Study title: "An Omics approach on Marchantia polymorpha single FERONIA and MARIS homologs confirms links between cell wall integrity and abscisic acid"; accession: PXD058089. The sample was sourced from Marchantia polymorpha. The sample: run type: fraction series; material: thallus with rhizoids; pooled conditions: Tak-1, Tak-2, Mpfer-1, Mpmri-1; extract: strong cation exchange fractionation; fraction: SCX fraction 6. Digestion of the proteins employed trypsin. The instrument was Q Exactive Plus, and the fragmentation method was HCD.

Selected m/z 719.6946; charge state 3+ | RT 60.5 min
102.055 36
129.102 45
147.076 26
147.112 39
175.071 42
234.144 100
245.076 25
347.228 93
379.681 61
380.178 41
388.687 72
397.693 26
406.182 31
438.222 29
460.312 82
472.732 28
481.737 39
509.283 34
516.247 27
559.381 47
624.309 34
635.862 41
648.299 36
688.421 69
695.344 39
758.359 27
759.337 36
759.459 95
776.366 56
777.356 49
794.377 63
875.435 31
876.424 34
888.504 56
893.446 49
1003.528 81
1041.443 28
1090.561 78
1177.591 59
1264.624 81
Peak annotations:
y1: 147.11
y2: 234.14
y3: 347.23
y4: 460.31
y5: 559.38
y6: 688.42
y7: 759.46
y8: 888.50
y9: 1003.53
y10: 1090.56
y11: 1177.59
y12: 1264.62
b8: 794.38
b8^2+: 397.69
b9: 893.45
y1-H2O: 129.10
b4-H2O: 406.18
b8-H2O: 776.37
b8-NH3: 777.36
b8-H2O^2+: 388.69
b9-H2O: 875.44
b9-NH3: 876.42
b9-H2O^2+: 438.22
b10-H2O^2+: 481.74
internal SS-CO: 147.08
internal SS: 175.07
internal DE: 245.08
imm(E): 102.06
Top candidate: QTGHPATTVSSSDEAEVILSK [0.99]
Mods: none
Molecular formula: C90H149N25O36
Error: +1.0 ppm
Explained intensity: 78%
Bonds covered: 13 of 20
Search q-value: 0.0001
Precursor neutral mass: 2156.062 Da